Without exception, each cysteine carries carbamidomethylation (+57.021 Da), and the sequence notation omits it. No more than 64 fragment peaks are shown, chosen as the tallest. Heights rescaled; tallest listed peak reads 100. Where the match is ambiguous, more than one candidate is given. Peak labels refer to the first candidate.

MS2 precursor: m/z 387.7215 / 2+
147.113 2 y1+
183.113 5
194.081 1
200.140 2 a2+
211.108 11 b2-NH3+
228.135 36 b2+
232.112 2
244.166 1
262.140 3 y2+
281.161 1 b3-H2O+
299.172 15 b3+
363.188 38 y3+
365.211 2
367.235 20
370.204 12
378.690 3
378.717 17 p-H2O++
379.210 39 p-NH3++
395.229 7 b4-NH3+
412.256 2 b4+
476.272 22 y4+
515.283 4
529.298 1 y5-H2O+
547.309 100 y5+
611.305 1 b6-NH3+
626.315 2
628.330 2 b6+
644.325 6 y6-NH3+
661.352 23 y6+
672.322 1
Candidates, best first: {"LNALTDK": "confident"}
Modifications: none
Molecular formula: C33H59N9O12
Error: +0.2 ppm
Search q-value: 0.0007
Protein match: Small ribosomal subunit protein uS3 (rpsC, P66552)
Species: Staphylococcus aureus
Measured neutral mass: 773.428 Da
Order not fixed by the main ion series: none

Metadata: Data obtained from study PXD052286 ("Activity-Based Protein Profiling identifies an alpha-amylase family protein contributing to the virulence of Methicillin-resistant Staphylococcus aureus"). Species sampled: Staphylococcus aureus. Activity-based protein profiling was used to find active retaining glycosidases in methicillin-resistant Staphylococcus aureus as possible drug targets. Live USA300 JE2 cells were labelled with a cocktail of three biotinylated glycosidase probes or with DMSO vehicle, in three biological replicates, and the probe-bound proteins were enriched on streptavidin and identified by LC-MS/MS. Candidate enzymes were then tested by CRISPRi silencing for growth, biofilm formation and virulence. Sample conditions: strain: USA300 JE2; material: cells; medium: tryptic soy agar with 100 mM MgCl2; time: 24 h growth; extract: streptavidin enrichment of probe-labelled proteins. Enzyme used for proteolysis: trypsin. Tandem mass spectra were obtained on LTQ Orbitrap by means of CID fragmentation.